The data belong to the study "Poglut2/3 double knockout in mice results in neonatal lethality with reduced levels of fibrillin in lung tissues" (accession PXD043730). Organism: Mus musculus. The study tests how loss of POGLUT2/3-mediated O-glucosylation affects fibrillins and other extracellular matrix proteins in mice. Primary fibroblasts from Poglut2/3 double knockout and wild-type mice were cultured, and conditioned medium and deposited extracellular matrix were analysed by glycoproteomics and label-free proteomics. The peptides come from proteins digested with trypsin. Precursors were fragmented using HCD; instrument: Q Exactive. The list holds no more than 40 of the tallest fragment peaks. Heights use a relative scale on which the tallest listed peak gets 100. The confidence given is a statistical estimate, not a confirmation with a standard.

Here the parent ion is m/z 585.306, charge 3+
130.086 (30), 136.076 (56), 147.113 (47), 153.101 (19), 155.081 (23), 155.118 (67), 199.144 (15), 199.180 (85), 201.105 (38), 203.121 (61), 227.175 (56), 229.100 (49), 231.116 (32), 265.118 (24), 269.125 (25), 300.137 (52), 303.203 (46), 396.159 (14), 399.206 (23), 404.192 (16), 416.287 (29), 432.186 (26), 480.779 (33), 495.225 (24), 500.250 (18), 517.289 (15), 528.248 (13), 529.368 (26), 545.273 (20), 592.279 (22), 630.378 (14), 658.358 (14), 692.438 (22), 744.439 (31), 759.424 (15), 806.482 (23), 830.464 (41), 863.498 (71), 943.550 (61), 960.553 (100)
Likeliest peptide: VMYTPMAPGNYLIGVK
ID confidence: 0.99
Modifications: none
Share of listed intensity explained: 65%
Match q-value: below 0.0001
Protein: Filamin-B (Flnb, Q80X90)
Location: 2440-2455
Measured neutral mass: 1752.896 Da
Matched peaks: 147.113 (y1); 303.203 (y3); 416.287 (y4); 529.368 (y5); 692.438 (y6); 806.482 (y7); 863.498 (y8); 960.553 (y9); 480.779 (y9^2); 231.116 (b2); 495.225 (b4); 592.279 (b5); 130.086 (y1-NH3); 203.121 (a2); 155.081 (int PG); 201.105 (int PM-CO); 229.100 (int PM); 265.118 (int YT); 269.125 (int PGN); 300.137 (int PMA); 396.159 (int MYT); 432.186 (int PGNY); 545.273 (int PGNYL); 658.358 (int PGNYLI); 136.076 (imm(Y))
Likely co-fragmented peptide: ILLAELEQLK (2+), giving 227.175 (b2); 630.378 (y5); 759.424 (y6); 830.464 (y7); 943.550 (y8)